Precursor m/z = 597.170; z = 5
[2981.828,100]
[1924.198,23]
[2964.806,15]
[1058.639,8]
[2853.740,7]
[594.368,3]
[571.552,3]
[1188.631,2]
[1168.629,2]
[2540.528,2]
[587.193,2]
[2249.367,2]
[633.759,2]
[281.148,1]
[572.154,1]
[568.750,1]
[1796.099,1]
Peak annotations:
1924.198 y15
2249.367 y18 +PLD
2540.528 y20 +YK
2853.740 y23 +GKK
571.552 y23^5
1058.639 b9
2981.828 precursor
Best candidate: KGKKYKPLDLRPKKTRAMRRRLNK
How sure: 0.60

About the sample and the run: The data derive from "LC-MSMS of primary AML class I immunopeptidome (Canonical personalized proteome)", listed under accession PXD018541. Taxonomy: Homo sapiens. Conditions of this sample: material: leukemic blasts; clinical group: acute myeloid leukemia; extract: MHC class I peptides. Protease treatment was omitted before the peptides were measured. The instrument was Q Exactive HF.